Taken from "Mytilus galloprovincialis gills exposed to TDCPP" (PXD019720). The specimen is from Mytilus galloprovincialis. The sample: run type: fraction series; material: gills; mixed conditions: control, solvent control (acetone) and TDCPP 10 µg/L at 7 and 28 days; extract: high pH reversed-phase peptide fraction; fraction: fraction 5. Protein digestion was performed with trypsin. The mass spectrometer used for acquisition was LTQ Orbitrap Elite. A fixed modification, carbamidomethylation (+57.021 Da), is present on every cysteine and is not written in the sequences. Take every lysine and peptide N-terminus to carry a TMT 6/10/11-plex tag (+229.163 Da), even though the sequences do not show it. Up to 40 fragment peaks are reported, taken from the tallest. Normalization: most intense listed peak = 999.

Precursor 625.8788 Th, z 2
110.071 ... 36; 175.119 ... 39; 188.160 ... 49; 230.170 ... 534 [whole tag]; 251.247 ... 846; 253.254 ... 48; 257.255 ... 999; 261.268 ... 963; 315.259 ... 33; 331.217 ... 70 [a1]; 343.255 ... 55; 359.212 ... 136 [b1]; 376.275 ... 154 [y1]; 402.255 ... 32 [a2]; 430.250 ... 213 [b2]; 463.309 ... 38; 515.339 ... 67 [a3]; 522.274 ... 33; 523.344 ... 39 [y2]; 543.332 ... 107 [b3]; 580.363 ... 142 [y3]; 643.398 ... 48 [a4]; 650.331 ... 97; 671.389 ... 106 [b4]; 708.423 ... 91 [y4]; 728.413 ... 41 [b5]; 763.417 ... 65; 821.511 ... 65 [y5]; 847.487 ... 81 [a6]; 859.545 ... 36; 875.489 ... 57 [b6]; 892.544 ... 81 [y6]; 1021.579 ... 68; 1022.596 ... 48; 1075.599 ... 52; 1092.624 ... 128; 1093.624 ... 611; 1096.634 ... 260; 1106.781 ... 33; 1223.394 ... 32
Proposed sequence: EALQGFK
Chance of being right: 99%
PTMs: only the fixed ones
Molecular formula: C52[13C]8H97N11[15N]2O15
Calculated monoisotopic mass: 1249.7436 Da
Error: -0.5 ppm
Explained intensity: 31%
Bond coverage: 6 of 6
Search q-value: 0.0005
From protein: U1 small nuclear ribonucleoprotein A (MGAL_10B086319, A0A8B6CJM7)
Species: Mytilus galloprovincialis
Neutral mass: 1249.743 Da